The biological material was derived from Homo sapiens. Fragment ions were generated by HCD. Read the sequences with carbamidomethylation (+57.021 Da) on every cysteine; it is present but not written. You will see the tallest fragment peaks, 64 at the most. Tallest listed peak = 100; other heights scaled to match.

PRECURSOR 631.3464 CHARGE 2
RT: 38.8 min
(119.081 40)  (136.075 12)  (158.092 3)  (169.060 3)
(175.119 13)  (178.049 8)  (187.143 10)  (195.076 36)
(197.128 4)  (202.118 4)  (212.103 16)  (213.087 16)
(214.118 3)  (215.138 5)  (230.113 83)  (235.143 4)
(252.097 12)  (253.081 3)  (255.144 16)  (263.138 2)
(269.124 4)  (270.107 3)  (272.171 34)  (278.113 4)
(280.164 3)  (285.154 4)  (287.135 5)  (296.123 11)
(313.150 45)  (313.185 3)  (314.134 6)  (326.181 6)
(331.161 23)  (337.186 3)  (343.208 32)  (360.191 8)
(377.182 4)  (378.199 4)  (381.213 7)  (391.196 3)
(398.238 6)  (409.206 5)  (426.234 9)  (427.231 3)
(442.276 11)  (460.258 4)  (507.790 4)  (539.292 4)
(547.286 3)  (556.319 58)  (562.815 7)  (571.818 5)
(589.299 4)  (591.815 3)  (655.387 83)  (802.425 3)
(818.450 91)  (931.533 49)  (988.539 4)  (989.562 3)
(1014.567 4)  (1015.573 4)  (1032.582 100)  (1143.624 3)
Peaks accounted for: 1032.582 = y9; 818.450 = y7; 230.113 = b2; 655.387 = y6; 556.319 = y5; 931.533 = y8; 313.150 = b3-H2O; 272.171 = y2; 343.208 = y3; 331.161 = b3; 255.144 = y2-NH3; 213.087 = b2-NH3; 212.103 = b2-H2O; 175.119 = y1; 136.075 = Imm-Y; 442.276 = y4; 187.143 = int(TL-CO); 426.234 = b4-H2O; 360.191 = int(TLY-H2O); 326.181 = y3-NH3; 314.134 = b3-NH3; 215.138 = int(TL); 571.818 = y10-H2O++; 235.143 = int(YV-CO); 377.182 = int(YVN); 1015.573 = y9-H2O M+1; 507.790 = y9-H2O++; 1014.567 = y9-H2O; 539.292 = y5-NH3; 378.199 = int(TLY); 202.118 = a2; 197.128 = int(TL-H2O); 589.299 = b5-H2O; 285.154 = int(NVA); 214.118 = int(VN); 313.185 = int(VNV); 158.092 = y1-NH3; 263.138 = int(YV)
Call: TQTLYVNVAPR (0.99)
Modified residues: none | Formula: C56H92N16O17 | Bonds covered: 9 of 10 | Protein match: Vascular cell adhesion protein 1 (VCAM1, P19320) | Position in protein: 502-512